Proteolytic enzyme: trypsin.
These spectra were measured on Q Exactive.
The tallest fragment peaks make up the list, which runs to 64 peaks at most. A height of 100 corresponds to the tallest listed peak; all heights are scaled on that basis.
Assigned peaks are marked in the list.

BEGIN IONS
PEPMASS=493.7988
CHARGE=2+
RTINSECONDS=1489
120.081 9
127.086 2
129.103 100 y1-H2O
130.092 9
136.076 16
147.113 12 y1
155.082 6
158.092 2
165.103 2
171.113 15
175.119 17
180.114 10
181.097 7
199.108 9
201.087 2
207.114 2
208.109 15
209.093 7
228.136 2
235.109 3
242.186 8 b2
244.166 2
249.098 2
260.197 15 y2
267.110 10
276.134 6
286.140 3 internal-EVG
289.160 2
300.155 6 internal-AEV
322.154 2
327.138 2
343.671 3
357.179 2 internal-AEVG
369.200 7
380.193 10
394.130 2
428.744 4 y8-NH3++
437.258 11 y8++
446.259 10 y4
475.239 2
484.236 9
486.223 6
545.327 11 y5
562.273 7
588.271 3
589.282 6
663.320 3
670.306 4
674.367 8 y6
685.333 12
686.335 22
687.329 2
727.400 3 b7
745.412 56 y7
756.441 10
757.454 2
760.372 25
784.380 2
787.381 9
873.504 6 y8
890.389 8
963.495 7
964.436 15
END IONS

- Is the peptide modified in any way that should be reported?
  No, there is none to report.

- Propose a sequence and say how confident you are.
  LKAEVGELK [very strong]

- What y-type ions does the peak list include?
  y1, y2, y4, y5, y6, y7 and y8.

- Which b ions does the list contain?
  b2 and b7.

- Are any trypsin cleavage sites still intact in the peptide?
  1 skipped, after K2.